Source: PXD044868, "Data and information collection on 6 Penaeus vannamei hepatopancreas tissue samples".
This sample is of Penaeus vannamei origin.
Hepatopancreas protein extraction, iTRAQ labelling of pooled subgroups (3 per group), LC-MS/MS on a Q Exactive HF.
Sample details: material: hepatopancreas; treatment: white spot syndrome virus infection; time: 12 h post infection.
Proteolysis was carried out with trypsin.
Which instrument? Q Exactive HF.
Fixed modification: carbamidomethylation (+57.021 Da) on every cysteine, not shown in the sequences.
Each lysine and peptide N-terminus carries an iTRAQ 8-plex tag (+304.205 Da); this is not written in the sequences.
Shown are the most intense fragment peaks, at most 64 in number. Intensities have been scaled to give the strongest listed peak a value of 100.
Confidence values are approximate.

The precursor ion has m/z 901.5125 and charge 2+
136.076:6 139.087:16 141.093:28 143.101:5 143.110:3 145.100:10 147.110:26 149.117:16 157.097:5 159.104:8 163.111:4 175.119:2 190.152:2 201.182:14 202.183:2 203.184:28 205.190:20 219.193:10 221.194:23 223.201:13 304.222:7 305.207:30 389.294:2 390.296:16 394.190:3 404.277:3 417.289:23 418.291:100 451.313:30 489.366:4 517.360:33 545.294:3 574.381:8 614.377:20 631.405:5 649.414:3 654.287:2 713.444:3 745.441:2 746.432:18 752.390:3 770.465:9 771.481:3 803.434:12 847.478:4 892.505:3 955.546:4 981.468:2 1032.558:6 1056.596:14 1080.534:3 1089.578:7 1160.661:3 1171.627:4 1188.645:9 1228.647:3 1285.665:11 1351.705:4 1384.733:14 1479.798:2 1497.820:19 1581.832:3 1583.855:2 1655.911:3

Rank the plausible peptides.
IVGGN[Deamidated]TGQGVYK, 99%

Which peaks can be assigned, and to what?
418.291 [b1] | 517.360 [b2] | 451.313 [y1] | 614.377 [y2] | 746.432 [b5] | 390.296 [a1] | 1056.596 [y7] | 1384.733 [y11] | 1285.665 [y10] | 1188.645 [b10] | 770.465 [y4] | 574.381 [b3] | 1089.578 [b9] | 1032.558 [b8] | 136.076 [imm. Y] | 631.405 [b4] | 157.097 [internal VG] | 489.366 [a2] | 955.546 [y6] | 1351.705 [b11] | 847.478 [b6] | 1171.627 [y8] | 713.444 [y3] | 1228.647 [y9] | 892.505 [precursor-H2O²⁺]